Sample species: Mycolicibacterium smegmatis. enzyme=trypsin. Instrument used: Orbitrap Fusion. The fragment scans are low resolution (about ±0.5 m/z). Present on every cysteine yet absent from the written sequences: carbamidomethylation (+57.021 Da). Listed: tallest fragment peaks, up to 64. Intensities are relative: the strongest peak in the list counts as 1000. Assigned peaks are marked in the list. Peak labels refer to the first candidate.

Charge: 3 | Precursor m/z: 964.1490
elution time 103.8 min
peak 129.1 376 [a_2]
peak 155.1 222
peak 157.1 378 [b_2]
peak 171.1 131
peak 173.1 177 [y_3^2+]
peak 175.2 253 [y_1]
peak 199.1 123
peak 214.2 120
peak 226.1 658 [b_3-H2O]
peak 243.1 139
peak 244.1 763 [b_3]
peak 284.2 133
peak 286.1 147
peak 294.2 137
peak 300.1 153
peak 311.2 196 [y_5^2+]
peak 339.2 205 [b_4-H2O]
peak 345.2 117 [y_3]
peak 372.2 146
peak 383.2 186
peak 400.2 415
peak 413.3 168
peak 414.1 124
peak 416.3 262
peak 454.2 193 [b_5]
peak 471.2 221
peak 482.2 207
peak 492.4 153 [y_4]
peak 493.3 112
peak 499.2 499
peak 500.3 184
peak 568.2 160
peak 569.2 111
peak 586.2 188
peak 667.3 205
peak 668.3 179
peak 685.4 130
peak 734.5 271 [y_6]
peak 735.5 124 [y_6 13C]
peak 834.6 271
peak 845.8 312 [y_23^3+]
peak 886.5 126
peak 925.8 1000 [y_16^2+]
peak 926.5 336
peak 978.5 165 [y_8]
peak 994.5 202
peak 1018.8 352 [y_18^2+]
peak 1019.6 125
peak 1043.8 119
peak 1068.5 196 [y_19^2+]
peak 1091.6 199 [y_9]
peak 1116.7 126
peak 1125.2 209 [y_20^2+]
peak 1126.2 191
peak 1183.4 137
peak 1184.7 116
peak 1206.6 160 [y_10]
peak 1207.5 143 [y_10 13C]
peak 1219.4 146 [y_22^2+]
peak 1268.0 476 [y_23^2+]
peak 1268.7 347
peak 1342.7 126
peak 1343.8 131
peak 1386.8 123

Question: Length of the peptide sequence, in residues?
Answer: Residues: 27.

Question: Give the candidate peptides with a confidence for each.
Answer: GVSLPGMNVSVPAMSEKDIEDLEFAVR
ID confidence: 99%

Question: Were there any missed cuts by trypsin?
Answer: Yes: after K17 (1 in all).

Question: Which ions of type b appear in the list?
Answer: b2, b3 and b5.

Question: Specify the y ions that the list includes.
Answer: y1, y3, y4, y5, y6, y8, y9, y10, y16, y18, y19, y20, y22 and y23.